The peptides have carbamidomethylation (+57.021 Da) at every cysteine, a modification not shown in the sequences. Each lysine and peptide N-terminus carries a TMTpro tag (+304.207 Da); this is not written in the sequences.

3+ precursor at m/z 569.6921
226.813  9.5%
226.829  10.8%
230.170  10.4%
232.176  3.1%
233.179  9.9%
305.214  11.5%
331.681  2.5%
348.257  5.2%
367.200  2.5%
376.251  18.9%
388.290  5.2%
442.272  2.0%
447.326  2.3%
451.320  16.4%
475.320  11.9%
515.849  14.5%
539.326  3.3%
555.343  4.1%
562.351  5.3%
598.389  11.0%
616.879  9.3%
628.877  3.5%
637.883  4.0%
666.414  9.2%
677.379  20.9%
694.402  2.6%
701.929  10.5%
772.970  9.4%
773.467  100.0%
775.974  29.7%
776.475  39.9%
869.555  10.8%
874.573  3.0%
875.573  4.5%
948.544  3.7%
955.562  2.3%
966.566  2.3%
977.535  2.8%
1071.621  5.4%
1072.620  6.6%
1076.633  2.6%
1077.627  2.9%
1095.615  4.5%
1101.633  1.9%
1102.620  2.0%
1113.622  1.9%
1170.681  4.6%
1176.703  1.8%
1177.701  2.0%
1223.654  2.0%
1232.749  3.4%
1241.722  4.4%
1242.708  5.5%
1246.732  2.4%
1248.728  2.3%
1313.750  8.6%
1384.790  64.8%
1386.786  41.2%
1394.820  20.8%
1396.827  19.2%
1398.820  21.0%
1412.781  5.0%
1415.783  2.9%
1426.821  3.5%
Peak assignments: cleaved tag 305.214 | a(1) 348.257 | b(1) 376.251 | a(2) 447.326 | y(1) 451.320 | b(2) 475.320 | y(3)^2 515.849 | b(5)^2 555.343 | b(3) 562.351 | y(2) 598.389 | y(5)^2 616.879 | b(6)^2 628.877 | y(6)^2 666.414 | b(4) 677.379 | y(5) 1232.749
Proposed peptide: AVSDKFK, near certain, 99%
Calculated monoisotopic mass: 1706.0548 Da | Cleavages seen: 6 of 6 | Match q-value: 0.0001 | Observed mass: 1706.054 Da

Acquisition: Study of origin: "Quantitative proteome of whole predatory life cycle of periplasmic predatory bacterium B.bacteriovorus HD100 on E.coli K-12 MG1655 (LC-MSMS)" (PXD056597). The specimen is from Bdellovibrio bacteriovorus HD100. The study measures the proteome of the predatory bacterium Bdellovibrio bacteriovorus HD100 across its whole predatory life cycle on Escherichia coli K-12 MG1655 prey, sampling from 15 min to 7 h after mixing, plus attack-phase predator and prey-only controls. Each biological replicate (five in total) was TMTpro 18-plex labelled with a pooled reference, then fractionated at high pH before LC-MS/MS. Conditions of this sample: strain: HD100 and K-12 MG1655; material: cell pellet; genotype: wild type; medium: Ca/HEPES buffer. Enzymatic digestion was performed using trypsin. MS instrument: Orbitrap Fusion Lumos.